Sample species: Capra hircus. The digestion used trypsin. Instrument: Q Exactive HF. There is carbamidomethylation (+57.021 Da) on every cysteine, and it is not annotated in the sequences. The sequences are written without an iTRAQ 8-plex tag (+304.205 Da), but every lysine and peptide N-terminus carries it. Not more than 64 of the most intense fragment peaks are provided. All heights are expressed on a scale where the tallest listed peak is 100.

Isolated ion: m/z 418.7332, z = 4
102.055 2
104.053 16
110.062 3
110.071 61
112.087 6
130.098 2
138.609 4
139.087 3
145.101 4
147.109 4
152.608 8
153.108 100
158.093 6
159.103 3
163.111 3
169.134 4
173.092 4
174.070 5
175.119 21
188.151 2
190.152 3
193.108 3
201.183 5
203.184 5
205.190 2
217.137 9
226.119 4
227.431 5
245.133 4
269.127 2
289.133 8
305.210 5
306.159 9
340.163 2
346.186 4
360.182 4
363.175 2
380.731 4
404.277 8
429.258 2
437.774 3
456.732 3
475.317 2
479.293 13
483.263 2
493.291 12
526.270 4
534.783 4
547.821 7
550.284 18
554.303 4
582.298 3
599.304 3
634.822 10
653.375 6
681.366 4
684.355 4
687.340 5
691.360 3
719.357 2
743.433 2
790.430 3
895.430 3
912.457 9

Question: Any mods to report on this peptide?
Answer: No.

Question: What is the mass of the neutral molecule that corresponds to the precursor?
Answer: (m/z − 1.00728) × 4 = 1670.904 Da.

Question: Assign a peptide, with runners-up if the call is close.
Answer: VAERPQHMLMR [99%]

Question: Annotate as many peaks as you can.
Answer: immonium H (110.071), y1 (175.119), y4 (550.284), immonium M (104.053), b6^2 (493.291), y10^2 (634.822), y7 (912.457), internal ML-28 (217.137), y2 (306.159), b1 (404.277), y2-17 (289.133), y1-17 (158.093), immonium R-17 (112.087), tag ion (305.210), y5 (687.340), y8^2 (534.783), internal ML (245.133), internal PQ (226.119), y8-17^2 (526.270), b4^2 (380.731), y9^2 (599.304), y7-17 (895.430), y7^2 (456.732), b2 (475.317), internal PQH (363.175), immonium E (102.055), b4-17 (743.433), b5^2 (429.258)

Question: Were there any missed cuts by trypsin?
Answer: No.

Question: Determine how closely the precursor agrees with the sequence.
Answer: Computed m/z 418.7327, giving +1.3 ppm error.